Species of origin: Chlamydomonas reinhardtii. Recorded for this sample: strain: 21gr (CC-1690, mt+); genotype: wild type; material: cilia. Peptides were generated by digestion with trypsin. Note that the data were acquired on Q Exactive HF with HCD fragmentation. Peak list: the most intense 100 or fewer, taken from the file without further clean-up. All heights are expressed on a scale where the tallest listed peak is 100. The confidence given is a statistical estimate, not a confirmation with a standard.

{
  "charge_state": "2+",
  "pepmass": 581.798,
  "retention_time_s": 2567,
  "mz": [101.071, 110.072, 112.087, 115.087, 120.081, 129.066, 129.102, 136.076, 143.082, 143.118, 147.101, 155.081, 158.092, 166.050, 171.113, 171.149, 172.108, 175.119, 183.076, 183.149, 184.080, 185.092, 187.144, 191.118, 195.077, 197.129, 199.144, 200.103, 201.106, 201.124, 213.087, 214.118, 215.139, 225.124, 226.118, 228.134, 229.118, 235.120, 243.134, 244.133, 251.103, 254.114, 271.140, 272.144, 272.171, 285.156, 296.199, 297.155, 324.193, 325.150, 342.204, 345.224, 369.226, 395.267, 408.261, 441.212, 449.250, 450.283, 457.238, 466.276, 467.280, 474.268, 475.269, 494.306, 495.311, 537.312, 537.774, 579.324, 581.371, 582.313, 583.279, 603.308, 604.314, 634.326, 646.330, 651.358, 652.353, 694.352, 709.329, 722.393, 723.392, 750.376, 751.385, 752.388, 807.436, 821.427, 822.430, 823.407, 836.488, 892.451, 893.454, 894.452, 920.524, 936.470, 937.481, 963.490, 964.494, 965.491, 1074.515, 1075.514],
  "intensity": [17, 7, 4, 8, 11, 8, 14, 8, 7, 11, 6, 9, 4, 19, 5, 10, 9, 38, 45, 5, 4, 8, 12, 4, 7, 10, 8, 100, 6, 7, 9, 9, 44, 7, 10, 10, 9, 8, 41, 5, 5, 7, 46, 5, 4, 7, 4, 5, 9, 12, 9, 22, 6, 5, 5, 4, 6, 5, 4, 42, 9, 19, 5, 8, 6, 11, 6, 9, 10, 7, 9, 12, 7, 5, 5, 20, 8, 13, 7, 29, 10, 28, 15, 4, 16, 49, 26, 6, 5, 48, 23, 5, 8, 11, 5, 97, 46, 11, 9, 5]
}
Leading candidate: AQAAAFEEGLR
Confidence in the match: 0.99
Next best: nothing close
Chemical formula: C50H79N15O17
Share of listed intensity explained: 50%
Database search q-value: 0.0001
Protein match: Flagellar associated protein (CHLRE_09g387689v5, A0A2K3DDV4)
Precursor neutral mass: 1161.581 Da
Interpreted peaks:
y1 +R 175.119
y3 +GL 345.224
y4 +E 474.268
y5 +E 603.308
y6 +F 750.376
y8 +AA 892.451
y9 +A 963.490
b2 +AQ 200.103
b3 +A 271.140
y1-NH3 158.092
y4-NH3 457.238
y10-NH3 1074.515
b2-NH3 183.076
b3-NH3 254.114
b4-NH3 325.150
a2 172.108
int AA-CO 115.087
int AA 143.082
int GL-CO 143.118
int GL 171.113
int AAA 214.118
Q immonium 101.071
R-NH3 immonium 112.087
F immonium 120.081
b2-NH3+i 184.080
b2+i 201.106
b3+i 272.144
y4+i 475.269
y5+i 604.314
y6+i 751.385
y6+2i 752.388
y8+i 893.454
y8+2i 894.452
y9+i 964.494
y9+2i 965.491
y10-NH3+i 1075.514